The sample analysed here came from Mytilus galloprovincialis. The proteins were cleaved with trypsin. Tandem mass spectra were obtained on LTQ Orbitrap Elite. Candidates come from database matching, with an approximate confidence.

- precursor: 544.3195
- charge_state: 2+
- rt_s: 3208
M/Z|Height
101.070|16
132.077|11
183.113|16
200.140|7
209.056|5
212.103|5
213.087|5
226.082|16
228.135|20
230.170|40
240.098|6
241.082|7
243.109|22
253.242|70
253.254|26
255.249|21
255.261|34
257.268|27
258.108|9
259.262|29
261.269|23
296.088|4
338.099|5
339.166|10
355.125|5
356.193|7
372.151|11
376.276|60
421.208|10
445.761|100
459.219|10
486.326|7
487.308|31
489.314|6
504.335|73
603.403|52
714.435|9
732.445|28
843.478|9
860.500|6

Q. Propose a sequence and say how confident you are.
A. INQEVQK(+229.16)
Conf.: almost certain, 99%
Alternative assignments: none found

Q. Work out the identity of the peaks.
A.
101.07 → Q immonium
200.14 → a2
228.14 → b2
230.17 → intact tag
339.17 → b3-NH3
356.19 → b3
372.15 → int(NQE)
376.28 → y1
486.33 → y2-H2O
487.31 → y2-NH3
504.34 → y2
603.40 → y3
714.44 → y4-H2O
732.45 → y4
843.48 → y5-NH3
860.50 → y5